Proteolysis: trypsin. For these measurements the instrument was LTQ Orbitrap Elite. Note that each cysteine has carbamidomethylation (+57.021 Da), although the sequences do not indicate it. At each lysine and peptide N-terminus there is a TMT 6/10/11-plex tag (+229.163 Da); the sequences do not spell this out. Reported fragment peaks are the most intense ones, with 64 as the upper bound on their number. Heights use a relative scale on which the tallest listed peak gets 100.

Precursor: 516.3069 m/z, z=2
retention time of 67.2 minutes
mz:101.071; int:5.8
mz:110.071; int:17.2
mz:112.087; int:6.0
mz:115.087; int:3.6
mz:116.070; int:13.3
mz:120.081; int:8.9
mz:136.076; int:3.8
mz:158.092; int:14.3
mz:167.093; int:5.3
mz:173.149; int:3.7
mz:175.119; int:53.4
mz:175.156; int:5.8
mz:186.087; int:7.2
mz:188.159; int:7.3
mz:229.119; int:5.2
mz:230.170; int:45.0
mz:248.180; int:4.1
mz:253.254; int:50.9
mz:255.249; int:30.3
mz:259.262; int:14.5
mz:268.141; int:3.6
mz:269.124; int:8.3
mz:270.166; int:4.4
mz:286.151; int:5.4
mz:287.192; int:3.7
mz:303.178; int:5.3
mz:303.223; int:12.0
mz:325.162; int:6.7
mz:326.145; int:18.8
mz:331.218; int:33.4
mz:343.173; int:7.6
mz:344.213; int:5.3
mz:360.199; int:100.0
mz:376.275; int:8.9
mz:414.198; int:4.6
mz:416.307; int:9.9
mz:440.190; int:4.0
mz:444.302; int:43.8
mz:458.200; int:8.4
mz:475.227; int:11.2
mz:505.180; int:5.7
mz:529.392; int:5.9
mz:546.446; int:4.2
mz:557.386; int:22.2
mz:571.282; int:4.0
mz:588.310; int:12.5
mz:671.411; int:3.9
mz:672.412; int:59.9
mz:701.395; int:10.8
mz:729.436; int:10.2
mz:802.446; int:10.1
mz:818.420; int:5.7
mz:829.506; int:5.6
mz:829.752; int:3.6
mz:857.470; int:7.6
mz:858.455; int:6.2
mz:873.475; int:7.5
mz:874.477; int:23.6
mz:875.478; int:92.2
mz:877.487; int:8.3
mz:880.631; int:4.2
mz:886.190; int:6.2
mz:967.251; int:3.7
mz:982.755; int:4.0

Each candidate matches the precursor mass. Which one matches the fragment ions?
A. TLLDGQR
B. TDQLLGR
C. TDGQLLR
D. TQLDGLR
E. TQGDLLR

A, peptide TLLDGQR.

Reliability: confident
Peak assignments: 101.07 immonium Q; 112.09 immonium R-NH3; 158.09 y1-NH3; 175.12 y1; 186.09 internal GQ; 229.12 internal LD; 230.17 intact tag; 286.15 y2-NH3; 303.18 y2; 303.22 a1; 331.22 b1; 343.17 y3-NH3; 360.20 y3; 414.20 internal LDGQ; 416.31 a2; 444.30 b2; 458.20 y4-NH3; 475.23 y4; 529.39 a3; 557.39 b3; 571.28 y5-NH3; 588.31 y5; 672.41 b4; 701.40 y6; 729.44 b5